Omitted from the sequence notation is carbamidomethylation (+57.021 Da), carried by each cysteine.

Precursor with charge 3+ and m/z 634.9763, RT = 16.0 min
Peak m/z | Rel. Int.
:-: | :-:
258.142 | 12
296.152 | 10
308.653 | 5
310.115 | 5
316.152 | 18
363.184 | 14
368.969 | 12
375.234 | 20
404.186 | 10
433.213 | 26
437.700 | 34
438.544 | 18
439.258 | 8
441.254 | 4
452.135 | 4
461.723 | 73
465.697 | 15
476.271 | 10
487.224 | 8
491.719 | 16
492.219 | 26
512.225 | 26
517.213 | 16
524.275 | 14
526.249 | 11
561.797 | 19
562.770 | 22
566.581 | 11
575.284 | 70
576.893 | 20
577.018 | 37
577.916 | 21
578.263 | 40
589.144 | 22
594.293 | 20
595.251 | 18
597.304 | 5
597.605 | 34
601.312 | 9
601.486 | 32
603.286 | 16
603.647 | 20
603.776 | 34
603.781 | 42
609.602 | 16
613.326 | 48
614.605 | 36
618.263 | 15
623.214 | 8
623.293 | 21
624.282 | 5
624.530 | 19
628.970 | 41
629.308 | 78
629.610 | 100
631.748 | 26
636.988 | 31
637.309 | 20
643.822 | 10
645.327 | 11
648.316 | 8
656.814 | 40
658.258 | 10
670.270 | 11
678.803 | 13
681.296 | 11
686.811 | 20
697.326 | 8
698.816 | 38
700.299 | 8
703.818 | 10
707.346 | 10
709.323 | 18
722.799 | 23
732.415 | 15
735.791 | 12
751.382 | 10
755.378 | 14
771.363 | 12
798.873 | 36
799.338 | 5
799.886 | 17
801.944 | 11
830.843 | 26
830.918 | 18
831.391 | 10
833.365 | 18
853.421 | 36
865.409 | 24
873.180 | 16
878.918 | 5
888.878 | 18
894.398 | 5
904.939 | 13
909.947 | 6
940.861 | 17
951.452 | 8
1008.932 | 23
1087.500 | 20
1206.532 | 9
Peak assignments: 363.18 y3; 296.15 y5++; 853.42 y7; 512.23 y13+++; 613.33 b5; 865.41 b7; 433.21 b7++; 461.72 b8++; 575.28 b10++; 656.81 b11++; 878.92 b15++; 258.14 y2-H2O; 648.32 b11-NH3++; 628.97 prec-H2O+++; 629.31 prec-NH3+++; 310.12 int HN(+0.98)G
Match: RIVEDHN(+0.98)GQVYVESEK (probable, 95%)
Mods: deamidation on N7
Formula: C81H127N23O30
Monoisotopic mass: 1901.9119 Da
Precursor error: -2.5 ppm
Intensity explained: 25%
Cleavages seen: 9 of 15
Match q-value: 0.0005
Residues the ladder does not order: R1-V3, E4-D5, H6-N7, V12-E13, S14-E15

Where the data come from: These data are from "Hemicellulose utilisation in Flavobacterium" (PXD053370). The sample under study is from Flavobacterium sp. F52. Conditions of this sample: strain: DSM2064 (UW101); material: whole cells; medium: minimal A medium with xyloglucan. Protease for the digest: trypsin. For these measurements the instrument was Orbitrap Fusion.